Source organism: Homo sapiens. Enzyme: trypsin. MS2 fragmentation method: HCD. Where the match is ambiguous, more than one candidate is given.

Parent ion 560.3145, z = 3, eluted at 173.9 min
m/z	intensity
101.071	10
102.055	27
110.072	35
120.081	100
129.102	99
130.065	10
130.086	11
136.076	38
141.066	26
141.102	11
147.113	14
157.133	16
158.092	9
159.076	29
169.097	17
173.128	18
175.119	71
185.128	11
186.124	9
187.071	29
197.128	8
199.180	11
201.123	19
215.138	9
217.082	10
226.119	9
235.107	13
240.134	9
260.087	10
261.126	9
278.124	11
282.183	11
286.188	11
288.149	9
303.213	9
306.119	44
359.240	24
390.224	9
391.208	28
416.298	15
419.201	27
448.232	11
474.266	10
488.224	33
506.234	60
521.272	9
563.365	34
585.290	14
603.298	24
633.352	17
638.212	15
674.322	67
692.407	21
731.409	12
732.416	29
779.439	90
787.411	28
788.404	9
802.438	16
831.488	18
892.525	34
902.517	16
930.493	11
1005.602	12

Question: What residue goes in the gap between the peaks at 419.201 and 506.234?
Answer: Taking the difference yields 87.033, in agreement with serine (S), residue mass 87.032.

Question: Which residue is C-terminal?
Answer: R = arginine.

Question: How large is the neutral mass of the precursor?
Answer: The neutral mass is 1677.922 Da, from (m/z − 1.00728) × 3.

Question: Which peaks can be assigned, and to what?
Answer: Imm-Q 101.071, Imm-E 102.055, Imm-H 110.072, Imm-F 120.081, a2 141.066, internal-PA-CO 141.102, internal-AL-CO 157.133, y1-NH3 158.092, internal-PA 169.097, internal-IS-CO 173.128, y1 175.119, internal-AL 185.128, internal-IS 201.123, internal-SE 217.082, a3 278.124, y4^2 282.183, y2-NH3 286.188, y2 303.213, b3 306.119, y6^2 390.224, a4 391.208, y3 416.298, b4 419.201, b5-H2O 488.224, b5 506.234, y4 563.365, b7 674.322, y5 692.407, y6 779.439, b8 787.411, y7 892.525, y8 1005.602

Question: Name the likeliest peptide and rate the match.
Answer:
1. [Gln->pyro-Glu]-QGHISPALLSEFLKR | firm

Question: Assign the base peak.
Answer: m/z 120.081 is labelled Imm-F, which refers to the immonium ion of phenylalanine.